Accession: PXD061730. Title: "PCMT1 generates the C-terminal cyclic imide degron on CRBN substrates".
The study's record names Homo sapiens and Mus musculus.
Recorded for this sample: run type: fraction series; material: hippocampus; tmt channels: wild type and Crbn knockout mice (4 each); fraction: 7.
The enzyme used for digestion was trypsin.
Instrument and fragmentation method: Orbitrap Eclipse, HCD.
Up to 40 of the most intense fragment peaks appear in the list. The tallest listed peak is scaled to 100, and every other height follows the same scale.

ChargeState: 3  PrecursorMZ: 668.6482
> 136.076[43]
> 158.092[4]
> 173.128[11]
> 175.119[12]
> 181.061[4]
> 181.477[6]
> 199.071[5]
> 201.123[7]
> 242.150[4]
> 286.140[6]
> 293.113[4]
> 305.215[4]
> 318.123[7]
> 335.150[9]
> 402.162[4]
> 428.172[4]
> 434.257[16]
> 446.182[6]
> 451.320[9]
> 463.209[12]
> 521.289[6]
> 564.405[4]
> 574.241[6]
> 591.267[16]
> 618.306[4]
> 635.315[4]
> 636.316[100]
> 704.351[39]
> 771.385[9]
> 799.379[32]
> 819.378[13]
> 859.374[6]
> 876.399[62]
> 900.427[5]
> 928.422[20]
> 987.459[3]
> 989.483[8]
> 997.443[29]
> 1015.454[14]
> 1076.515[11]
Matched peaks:
y1: 175.12
y2: 335.15
y3: 463.21
y4: 591.27
y5: 704.35
y6: 819.38
y7: 876.40
y8: 989.48
y9: 1076.52
b1: 434.26
b2: 521.29
b3: 636.32
b4: 799.38
b5: 928.42
b6: 1015.45
y1-NH3: 158.09
y2-NH3: 318.12
y3-NH3: 446.18
y4-NH3: 574.24
y7-NH3: 859.37
b3-H2O: 618.31
b6-H2O: 997.44
a4: 771.39
a5: 900.43
a6: 987.46
SI-CO internal: 173.13
SI internal: 201.12
LQ internal: 242.15
IGD internal: 286.14
YE internal: 293.11
Imm-Y: 136.08
cleaved tag: 305.22
Peptide call: [+304.2071]-ESDYESIGDLQQC[+57.0215]R
Posterior probability: 99%
PTMs: a TMTpro tag on the N-terminus and carbamidomethylation on C13
Formula: C76[13C]7H131N21[15N]2O32S
Error: +0.0 ppm
Bonds covered: 13 of 13
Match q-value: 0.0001
Taxon: Mus musculus